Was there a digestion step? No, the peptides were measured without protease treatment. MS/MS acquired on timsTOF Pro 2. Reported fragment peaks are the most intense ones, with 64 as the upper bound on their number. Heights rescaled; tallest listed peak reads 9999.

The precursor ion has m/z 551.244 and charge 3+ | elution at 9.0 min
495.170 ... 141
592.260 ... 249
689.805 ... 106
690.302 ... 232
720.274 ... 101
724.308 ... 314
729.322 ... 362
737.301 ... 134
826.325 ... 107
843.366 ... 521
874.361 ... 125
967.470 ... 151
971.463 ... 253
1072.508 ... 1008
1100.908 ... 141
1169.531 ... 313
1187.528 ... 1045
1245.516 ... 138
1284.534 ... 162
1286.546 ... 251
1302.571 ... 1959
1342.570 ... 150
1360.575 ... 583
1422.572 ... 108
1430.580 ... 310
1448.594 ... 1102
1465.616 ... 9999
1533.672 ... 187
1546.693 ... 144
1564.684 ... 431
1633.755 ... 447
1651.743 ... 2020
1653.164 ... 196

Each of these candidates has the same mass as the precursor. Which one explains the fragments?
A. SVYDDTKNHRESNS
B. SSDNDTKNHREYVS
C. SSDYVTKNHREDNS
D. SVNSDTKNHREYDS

The answer is A, SVYDDTKNHRESNS. Ion types: b and y; matched: 10 for A, 4 for B, 2 for C and 3 for D.

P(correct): 99%
Interpreted peaks: 592.260 [y5], 729.322 [y6], 843.366 [y7], 971.463 [y8], 1072.508 [y9], 1187.528 [y10], 1302.571 [y11], 1465.616 [y12], 1564.684 [y13], 1546.693 [b13], 826.325 [y7-NH3], 1169.531 [y10-H2O], 1284.534 [y11-H2O], 1448.594 [y12-NH3], 724.308 [y12-H2O^2], 495.170 [internal-YDDT]